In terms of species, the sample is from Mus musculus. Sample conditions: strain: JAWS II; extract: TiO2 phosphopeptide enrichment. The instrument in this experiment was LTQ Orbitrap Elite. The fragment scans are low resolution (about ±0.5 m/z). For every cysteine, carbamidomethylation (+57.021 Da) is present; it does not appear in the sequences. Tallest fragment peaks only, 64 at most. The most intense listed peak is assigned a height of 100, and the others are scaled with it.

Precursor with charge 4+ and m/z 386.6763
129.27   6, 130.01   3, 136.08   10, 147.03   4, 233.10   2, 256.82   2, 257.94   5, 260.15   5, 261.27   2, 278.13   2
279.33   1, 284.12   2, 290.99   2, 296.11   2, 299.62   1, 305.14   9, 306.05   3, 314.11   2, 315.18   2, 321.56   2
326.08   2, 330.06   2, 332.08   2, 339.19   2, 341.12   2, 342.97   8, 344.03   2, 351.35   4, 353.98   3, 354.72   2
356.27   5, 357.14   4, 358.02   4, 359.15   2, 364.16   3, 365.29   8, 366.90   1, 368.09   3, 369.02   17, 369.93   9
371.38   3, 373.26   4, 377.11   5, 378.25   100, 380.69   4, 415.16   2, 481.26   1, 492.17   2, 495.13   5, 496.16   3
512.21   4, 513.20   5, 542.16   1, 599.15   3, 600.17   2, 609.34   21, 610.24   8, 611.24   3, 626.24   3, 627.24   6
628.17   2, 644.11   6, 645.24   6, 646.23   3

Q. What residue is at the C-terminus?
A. Residue: lysine (K).

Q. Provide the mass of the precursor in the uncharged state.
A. First m/z − 1.00728, then × 4: 1542.676 Da.

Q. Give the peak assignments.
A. 147.03 (y1 +K); 314.11 (y2 +S(+79.97)); 378.25 (b6++); 369.02 (b3-NH3)

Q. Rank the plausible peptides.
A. {"QEQKNQVVEM(+15.99)S(+79.97)K": "98%"}

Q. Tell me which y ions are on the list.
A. y1 and y2.

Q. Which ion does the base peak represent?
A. m/z 378.25 corresponds to b6++, i.e. the first 6 residues (QEQKNQ), charge 2+.

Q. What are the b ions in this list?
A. b6.

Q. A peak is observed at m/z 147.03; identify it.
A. The ion y1 gives the peak at m/z 147.03; it corresponds to the last residue (K), charge 1+.